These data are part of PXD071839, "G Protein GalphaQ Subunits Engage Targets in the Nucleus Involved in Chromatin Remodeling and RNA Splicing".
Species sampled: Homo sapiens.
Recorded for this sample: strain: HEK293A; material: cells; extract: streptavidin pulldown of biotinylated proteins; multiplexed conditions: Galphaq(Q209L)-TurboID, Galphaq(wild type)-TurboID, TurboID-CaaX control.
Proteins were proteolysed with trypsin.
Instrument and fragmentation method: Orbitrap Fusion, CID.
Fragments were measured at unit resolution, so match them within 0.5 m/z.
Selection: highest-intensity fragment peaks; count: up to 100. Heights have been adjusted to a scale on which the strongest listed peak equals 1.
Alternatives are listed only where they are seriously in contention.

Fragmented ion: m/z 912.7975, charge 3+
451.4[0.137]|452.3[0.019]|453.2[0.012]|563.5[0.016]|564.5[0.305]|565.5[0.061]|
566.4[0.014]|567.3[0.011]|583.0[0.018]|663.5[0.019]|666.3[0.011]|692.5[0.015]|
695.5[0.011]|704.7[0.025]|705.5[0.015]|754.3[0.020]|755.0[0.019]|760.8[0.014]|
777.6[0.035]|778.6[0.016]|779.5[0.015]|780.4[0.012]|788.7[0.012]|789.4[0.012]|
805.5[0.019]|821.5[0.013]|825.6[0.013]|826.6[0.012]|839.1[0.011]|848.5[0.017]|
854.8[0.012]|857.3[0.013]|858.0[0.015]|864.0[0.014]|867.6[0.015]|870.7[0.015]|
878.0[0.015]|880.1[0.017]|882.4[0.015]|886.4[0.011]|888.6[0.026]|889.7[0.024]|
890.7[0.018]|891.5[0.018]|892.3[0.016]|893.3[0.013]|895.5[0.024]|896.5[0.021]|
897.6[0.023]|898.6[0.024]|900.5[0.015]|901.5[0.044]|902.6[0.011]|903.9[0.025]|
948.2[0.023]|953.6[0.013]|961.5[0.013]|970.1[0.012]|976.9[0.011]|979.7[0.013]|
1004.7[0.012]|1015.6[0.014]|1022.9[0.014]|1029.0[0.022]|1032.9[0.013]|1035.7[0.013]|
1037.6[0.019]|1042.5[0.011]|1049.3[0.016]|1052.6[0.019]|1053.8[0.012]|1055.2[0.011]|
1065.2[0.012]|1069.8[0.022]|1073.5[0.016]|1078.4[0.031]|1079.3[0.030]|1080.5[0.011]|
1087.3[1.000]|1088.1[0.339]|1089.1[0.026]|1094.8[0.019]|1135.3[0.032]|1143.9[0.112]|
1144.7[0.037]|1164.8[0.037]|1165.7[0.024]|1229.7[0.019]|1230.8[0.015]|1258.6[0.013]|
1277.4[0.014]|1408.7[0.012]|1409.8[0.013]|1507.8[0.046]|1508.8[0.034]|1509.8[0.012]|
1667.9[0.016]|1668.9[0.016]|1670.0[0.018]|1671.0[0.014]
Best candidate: [+304.2071]-MQQLNNMDEVC[+57.0215]YENVLK[+304.2071]
Estimated confidence: very high, 99%
Modifications: a TMTpro tag on the N-terminus, carbamidomethylation on C11 and a TMTpro tag on K17
Formula: C104[13C]14H192N26[15N]4O37S3
Theoretical neutral mass: 2735.3578 Da
Matched intensity: 52%
Backbone bonds with an ion: 6 of 16
Species: Homo sapiens
Measured neutral mass: 2735.371 Da
Peak assignments:
451.4 y1
452.3 y1 isotope
564.5 y2
565.5 y2 isotope
754.3 b10^2
777.6 y4
778.6 y4 isotope
888.6 y5-H2O
1069.8 y6
1087.3 y15^2 or b15^2
1143.9 b16^2
1164.8 b7
1165.7 b7 isotope
1507.8 b10
1508.8 b10 isotope